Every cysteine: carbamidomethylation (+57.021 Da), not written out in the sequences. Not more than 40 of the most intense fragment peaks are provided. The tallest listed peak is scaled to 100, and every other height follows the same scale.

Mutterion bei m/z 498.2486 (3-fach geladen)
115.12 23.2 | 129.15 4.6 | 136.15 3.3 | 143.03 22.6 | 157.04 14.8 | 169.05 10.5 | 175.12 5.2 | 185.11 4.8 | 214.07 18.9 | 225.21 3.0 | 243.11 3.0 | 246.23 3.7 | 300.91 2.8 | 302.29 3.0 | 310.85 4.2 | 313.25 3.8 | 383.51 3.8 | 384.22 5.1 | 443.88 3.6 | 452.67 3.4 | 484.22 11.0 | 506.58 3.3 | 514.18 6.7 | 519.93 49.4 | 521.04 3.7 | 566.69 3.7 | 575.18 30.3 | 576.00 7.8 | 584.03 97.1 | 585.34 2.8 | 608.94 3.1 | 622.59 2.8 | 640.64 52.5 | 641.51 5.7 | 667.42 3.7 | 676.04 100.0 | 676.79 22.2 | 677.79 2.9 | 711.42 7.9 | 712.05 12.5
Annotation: y1 175.12 | y7(2+) 484.22 | y8(2+) 519.93 | y9(2+) 584.03 | y10(2+) 640.64 | y11(2+) 676.04 | y12(2+) 711.42 | b2 143.03 | b3 214.07 | y1-18 157.04 | y2-18 313.25 | a2 115.12
Call: AAALQAFAEECRR
Posterior probability: 99%
Molecular formula: C62H101N21O20S
Theoretical neutral mass: 1491.7252 Da
Mass error: -0.9 ppm
Explained intensity: 71%
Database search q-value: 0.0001
Source protein: Leucine--tRNA ligase (leuS, B7KV50)
Position in protein: 295-307
Residues whose order the peaks leave open: F7-R12

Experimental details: The material is from Methylorubrum extorquens PA1. Experimental condition: strain: PA1; material: bacterial cells. Protein cleavage by trypsin. Which instrument and fragmentation? Orbitrap Fusion and HCD. Fragment m/z values are accurate only to about 0.5.